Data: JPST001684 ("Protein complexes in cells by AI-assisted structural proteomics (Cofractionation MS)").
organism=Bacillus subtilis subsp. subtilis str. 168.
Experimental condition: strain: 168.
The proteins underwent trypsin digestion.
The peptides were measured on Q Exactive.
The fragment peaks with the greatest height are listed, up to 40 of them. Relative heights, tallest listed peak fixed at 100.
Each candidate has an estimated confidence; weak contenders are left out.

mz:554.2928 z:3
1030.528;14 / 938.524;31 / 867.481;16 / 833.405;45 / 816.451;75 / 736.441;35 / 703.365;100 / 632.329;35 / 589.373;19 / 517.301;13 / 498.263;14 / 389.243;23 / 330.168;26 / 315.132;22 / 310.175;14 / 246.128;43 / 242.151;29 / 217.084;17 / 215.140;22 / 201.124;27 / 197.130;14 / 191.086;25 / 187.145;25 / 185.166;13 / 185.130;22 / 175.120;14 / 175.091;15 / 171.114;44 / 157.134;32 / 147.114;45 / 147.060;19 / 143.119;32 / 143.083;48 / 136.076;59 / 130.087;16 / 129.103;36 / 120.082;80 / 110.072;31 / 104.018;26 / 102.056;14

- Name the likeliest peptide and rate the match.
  {"ITDIDTSVLADQLEK": 0.99}

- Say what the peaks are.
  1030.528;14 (n/a) / 938.524;31 (n/a) / 867.481;16 (n/a) / 833.405;45 (n/a) / 816.451;75 (y7) / 736.441;35 (n/a) / 703.365;100 (y6) / 632.329;35 (y5) / 589.373;19 (n/a) / 517.301;13 (y4) / 498.263;14 (n/a) / 389.243;23 (y3) / 330.168;26 (b3) / 315.132;22 (internal-ADQ) / 310.175;14 (n/a) / 246.128;43 (n/a) / 242.151;29 (n/a) / 217.084;17 (n/a) / 215.140;22 (b2) / 201.124;27 (n/a) / 197.130;14 (b2-H2O) / 191.086;25 (n/a) / 187.145;25 (a2) / 185.166;13 (n/a) / 185.130;22 (n/a) / 175.120;14 (n/a) / 175.091;15 (n/a) / 171.114;44 (n/a) / 157.134;32 (n/a) / 147.114;45 (y1) / 147.060;19 (n/a) / 143.119;32 (n/a) / 143.083;48 (n/a) / 136.076;59 (n/a) / 130.087;16 (y1-NH3) / 129.103;36 (y1-H2O) / 120.082;80 (n/a) / 110.072;31 (n/a) / 104.018;26 (n/a) / 102.056;14 (Imm-E)

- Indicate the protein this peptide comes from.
  Aspartokinase 2 (lysC, P08495), residues 113 to 127.

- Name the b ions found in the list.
  b2 and b3.